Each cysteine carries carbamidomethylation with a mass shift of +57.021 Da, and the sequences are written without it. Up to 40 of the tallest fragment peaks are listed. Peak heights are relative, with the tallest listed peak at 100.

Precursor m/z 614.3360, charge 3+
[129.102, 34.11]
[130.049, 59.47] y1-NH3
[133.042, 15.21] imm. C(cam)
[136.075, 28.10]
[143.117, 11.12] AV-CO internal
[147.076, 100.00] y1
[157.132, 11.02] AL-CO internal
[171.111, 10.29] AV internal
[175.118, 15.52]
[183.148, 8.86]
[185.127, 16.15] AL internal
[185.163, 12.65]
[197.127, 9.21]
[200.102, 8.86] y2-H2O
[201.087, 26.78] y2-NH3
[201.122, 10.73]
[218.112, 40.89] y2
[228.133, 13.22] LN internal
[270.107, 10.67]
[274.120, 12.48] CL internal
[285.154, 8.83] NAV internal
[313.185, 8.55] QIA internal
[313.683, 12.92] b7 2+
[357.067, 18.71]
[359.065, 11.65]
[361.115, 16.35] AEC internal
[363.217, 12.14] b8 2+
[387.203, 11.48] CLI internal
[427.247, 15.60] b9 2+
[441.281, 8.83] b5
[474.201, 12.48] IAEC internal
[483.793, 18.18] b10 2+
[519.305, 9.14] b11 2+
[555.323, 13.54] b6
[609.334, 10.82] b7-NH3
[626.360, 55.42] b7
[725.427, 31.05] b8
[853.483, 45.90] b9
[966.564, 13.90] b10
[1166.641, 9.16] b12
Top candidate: KGAALNAVQIAECLIAAQ
Reliability: confident, 99%
PTMs: only the fixed ones
Calculated mass: 1839.9877 Da
Mass error: -0.8 ppm
Explained intensity: 80%
Observed mass: 1839.986 Da

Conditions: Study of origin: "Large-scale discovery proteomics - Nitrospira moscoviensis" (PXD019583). Taxon: Nitrospira moscoviensis. The sample: run type: fraction series; strain: M-1; genome: NZ_CP011801.1; material: cells; medium: NOB mineral salts medium with nitrite; setting: membrane bioreactor, steady state; extract: soluble protein fraction, high pH reversed-phase fractionated; fraction: high pH fraction 6. Proteolysis was carried out with trypsin. Tandem mass spectra were obtained on Q Exactive.